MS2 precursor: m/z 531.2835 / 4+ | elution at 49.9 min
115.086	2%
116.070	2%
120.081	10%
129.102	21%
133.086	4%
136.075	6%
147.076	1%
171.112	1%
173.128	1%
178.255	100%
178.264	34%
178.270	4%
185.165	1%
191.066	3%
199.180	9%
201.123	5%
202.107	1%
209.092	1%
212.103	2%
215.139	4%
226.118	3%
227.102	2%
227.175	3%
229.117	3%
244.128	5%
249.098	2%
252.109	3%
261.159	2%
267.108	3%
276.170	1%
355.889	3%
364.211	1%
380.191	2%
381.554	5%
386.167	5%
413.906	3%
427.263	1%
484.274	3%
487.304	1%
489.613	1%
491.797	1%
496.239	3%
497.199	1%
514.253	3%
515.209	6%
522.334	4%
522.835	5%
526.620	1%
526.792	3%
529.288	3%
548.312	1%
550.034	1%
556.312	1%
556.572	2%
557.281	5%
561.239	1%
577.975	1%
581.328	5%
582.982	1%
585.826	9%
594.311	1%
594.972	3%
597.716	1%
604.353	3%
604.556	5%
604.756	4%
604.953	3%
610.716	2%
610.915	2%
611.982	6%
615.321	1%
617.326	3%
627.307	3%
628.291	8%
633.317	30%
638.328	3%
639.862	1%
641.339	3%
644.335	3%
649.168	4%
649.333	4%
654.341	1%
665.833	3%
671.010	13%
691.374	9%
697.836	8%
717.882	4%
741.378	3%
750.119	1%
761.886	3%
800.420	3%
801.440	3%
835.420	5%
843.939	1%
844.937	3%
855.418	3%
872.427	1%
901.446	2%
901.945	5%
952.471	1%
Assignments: y3 +HET at 386.167, y4 +E at 515.209, y5 +L at 628.291, y6 +L at 741.378, y7 +N at 855.418, y8 +P at 952.471, b2 +HN at 252.109, b9²⁺ at 529.288, b10²⁺ +L at 585.826, b12²⁺ +PN at 691.374, y4-H2O at 497.199, imm(Y) at 136.075
Candidate: HNVGYKKMVLPNLLEHET, high, 90%
Chemical formula: C95H152N26O27S; Monoisotopic mass: 2121.1041 Da; Precursor mass error: +0.4 ppm; Cleavages seen: 8 of 17; From protein: Secreted frizzled-related protein 1 (SFRP1, Q8N474); Residues: 69-86; Measured neutral mass: 2121.105 Da

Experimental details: Sample: Homo sapiens. Sample conditions: material: brain tumor tissue; clinical group: medulloblastoma; extract: HLA class II immunoprecipitation (Tü39 and L243). The peptides were not produced by a protease digestion step. The instrument in this experiment was Orbitrap Fusion Lumos; ions were fragmented by HCD.